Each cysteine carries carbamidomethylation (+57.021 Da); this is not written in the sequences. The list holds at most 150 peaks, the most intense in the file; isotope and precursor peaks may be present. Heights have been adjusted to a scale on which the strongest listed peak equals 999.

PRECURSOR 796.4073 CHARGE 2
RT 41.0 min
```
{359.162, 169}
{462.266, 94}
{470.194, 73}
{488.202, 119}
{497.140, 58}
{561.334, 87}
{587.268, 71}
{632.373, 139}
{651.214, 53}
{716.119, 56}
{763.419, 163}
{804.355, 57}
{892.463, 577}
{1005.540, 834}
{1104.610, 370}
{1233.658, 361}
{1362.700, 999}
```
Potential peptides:
- TQEEVIEMAVSSIR 0.99
PTMs: none
Molecular formula: C66H114N18O25S
Error: +4.8 ppm
Intensity explained: 95%
Cleavages seen: 9 of 13
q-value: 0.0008
Peak labels:
359.162,b3
462.266,y4
470.194,b4-H2O
488.202,b4
561.334,y5
587.268,b5
632.373,y6
763.419,y7
892.463,y8
1005.540,y9
1104.610,y10
1233.658,y11
1362.700,y12

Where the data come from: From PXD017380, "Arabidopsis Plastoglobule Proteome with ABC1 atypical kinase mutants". Sampled organism(s): Arabidopsis thaliana. Sample details: strain: Col-0; time: 2.5 weeks growth; medium: soil, 16 hour photoperiod. Protein cleavage by trypsin. Data were collected on Q Exactive.